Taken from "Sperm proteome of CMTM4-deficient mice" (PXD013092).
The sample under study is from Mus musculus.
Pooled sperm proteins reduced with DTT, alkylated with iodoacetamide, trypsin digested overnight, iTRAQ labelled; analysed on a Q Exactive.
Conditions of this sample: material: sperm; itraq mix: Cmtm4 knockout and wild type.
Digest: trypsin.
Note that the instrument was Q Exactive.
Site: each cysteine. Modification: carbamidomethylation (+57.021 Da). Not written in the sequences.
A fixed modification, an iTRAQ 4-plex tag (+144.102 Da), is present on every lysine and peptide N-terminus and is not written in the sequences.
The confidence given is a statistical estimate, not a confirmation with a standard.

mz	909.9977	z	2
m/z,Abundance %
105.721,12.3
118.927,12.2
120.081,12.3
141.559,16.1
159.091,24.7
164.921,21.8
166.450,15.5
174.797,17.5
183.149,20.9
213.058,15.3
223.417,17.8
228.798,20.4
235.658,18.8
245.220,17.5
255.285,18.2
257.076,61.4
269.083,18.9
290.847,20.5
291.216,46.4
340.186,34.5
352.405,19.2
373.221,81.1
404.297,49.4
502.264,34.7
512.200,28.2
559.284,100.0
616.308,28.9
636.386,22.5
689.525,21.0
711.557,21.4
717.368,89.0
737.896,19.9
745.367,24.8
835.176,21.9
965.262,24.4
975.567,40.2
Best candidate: LDEGWVPLETMIK, probability 0.99
Modifications: only the fixed ones
Molecular formula: C78[13C]6H135N17[15N]2O23S
Theoretical neutral mass: 1817.9841 Da
Precursor mass error: -1.8 ppm
Share of listed intensity explained: 51%
Cleavages seen: 8 of 12
Measured neutral mass: 1817.981 Da
Fragment assignments: W immonium 159.091, y1 291.216, int PLE 340.186, b2 373.221, y2 404.297, b3 502.264, b4 559.284, y4 636.386, a5 717.368, b5 745.367, y7 975.567